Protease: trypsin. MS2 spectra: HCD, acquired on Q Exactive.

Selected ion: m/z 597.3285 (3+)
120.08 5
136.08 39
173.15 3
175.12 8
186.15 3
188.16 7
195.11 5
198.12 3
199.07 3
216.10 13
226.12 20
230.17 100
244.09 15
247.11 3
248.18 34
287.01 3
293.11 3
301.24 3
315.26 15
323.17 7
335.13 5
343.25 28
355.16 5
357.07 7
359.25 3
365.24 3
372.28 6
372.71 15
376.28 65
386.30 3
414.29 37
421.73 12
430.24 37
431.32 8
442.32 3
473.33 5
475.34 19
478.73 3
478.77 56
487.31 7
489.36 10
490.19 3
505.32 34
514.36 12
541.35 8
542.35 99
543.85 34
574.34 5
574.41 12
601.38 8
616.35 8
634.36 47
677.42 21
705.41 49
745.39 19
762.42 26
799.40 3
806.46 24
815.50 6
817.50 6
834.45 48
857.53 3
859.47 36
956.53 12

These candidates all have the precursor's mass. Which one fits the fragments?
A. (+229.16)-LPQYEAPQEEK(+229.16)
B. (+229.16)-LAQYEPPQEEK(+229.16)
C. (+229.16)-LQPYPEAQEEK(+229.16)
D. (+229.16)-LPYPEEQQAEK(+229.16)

Result: B, (+229.16)-LAQYEPPQEEK(+229.16). Matched b and y ions: 7 for A, 13 for B, 5 for C and 3 for D.

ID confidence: 99%
Fragment ions: y1 = 376.28, y2 = 505.32, y3 = 634.36, y4 = 762.42, y5 = 859.47, y5++ = 430.24, y6 = 956.53, y6++ = 478.77, b1 = 343.25, b2 = 414.29, b3 = 542.35, b4 = 705.41, b5 = 834.45, y1-NH3 = 359.25, y2-H2O = 487.31, y3-H2O = 616.35, y4-NH3 = 745.39, y4-H2O++ = 372.71, y5-NH3++ = 421.73, a1 = 315.26, a2 = 386.30, a3 = 514.36, a4 = 677.42, a5 = 806.46, PP internal = 195.11, PQ-CO internal = 198.12, PQ internal = 226.12, YE internal = 293.11, PPQ internal = 323.17, PQE internal = 355.16, immonium Y = 136.08, whole tag = 230.17